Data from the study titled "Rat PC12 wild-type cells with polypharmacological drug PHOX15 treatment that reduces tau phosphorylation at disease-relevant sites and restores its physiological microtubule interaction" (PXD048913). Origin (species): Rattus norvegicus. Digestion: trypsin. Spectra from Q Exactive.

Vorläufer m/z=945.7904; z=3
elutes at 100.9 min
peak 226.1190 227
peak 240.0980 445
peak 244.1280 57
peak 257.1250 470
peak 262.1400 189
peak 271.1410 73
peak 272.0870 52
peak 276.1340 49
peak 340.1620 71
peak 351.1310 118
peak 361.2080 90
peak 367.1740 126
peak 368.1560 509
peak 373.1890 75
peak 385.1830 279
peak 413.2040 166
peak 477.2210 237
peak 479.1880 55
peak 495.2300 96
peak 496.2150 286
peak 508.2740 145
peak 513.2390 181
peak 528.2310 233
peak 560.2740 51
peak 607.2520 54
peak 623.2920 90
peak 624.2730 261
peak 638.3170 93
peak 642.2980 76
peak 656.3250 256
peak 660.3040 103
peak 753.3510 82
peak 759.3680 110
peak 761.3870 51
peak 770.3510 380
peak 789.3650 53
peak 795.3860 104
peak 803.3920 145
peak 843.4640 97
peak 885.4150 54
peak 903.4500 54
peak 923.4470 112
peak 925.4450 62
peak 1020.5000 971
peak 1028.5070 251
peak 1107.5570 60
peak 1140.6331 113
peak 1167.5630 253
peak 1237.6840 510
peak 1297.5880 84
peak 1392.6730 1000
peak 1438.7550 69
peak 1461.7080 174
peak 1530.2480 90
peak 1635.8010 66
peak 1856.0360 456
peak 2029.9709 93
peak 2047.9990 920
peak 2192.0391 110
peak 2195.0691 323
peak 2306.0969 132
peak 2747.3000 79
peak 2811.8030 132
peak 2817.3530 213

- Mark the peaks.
  y2 +DK = 262.14, y3 +V = 361.21, y4 +F = 508.27, y7 +SAE = 795.39, y9 +GA = 923.45, y10 +P = 1020.50, y11 +F = 1167.56, y13 +PQ = 1392.67, y15 +DK = 1635.80, y19 = 2048.00, y20 +F = 2195.07, b2 +QQ = 257.13, b3 +Q = 385.18, b4 +Q = 513.24, b7 +QFP = 885.42, y2-H2O = 244.13, y19-H2O = 2029.97, y21-NH3 = 2306.10, b2-NH3 = 240.10, b3-H2O = 367.17, b3-NH3 = 368.16, b4-H2O = 495.23, b4-NH3 = 496.22, b5-H2O = 623.29, b5-NH3 = 624.27, b6-H2O = 770.35, b11-H2O = 1297.59, int(PQ) = 226.12, int(QF) = 276.13, int(QFP) = 373.19, int(PSLD) = 413.20, int(PSLDD) = 528.23, int(PSLDDK) = 656.33

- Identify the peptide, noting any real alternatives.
  QQQQQFPSLDDKPQFPGASAEFVDK (99%)

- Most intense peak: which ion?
  For m/z 1392.6730, the assignment is y13: the last 13 residues (PQFPGASAEFVDK), charge 1+.

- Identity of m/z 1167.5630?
  The identity of the m/z 1167.5630 peak is y11: the last 11 residues (FPGASAEFVDK), charge 1+.

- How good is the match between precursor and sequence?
  A theoretical m/z of 945.7910 puts the error at -0.6 ppm.

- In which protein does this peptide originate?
  2-oxoisovalerate dehydrogenase subunit alpha, mitochondrial (Bckdha, P11960), residues 36 to 60.